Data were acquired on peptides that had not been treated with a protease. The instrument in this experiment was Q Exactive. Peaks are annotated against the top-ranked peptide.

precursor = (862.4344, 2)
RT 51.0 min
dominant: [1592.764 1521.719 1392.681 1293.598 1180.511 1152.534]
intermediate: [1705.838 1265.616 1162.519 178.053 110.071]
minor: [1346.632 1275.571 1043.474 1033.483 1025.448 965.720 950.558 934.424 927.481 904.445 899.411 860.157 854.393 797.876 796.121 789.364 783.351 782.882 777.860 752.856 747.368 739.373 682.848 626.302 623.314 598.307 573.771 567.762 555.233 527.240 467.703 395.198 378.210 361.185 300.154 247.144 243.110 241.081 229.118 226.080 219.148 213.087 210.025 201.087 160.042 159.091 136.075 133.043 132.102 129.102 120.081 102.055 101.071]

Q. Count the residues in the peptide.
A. Length: 15 residues.

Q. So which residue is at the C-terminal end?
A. The residue is leucine or isoleucine (L/I).

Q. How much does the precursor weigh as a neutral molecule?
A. 1722.854 Da [(m/z − 1.00728) × 2].

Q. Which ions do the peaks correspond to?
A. y(1) +L = 132.102, y(13)^2 = 739.373, b(2) +FV = 247.144, b(3) +N = 361.185, b(5) +QH = 626.302, b(7) +LC(+57.02) = 899.411, b(9) +GS = 1043.474, b(10) +H = 1180.511, b(11) +L = 1293.598, b(12) +V = 1392.681, b(13) +E = 1521.719, b(14) +A = 1592.764, y(12)-NH3 = 1346.632, b(9)-H2O = 1025.448, b(10)-H2O = 1162.519, b(13)-NH3^2 = 752.856, a(2) = 219.148, a(5) = 598.307, a(10) = 1152.534, a(11) = 1265.616, int EA = 201.087, int VE = 229.118, int NQ = 243.110, int VEA = 300.154, Imm-Q = 101.071, Imm-E = 102.055, Imm-H = 110.071, Imm-F = 120.081, Imm-C(cam) = 133.043

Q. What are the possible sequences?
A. FVNQHLC(+57.02)GSHLVEAL, probability 99%

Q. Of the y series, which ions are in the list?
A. y1 and y13.

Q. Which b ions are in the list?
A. b2, b3, b5, b7, b9, b10, b11, b12, b13 and b14.

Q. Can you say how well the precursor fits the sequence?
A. The theoretical m/z is 862.4329, which gives an error of +1.8 ppm.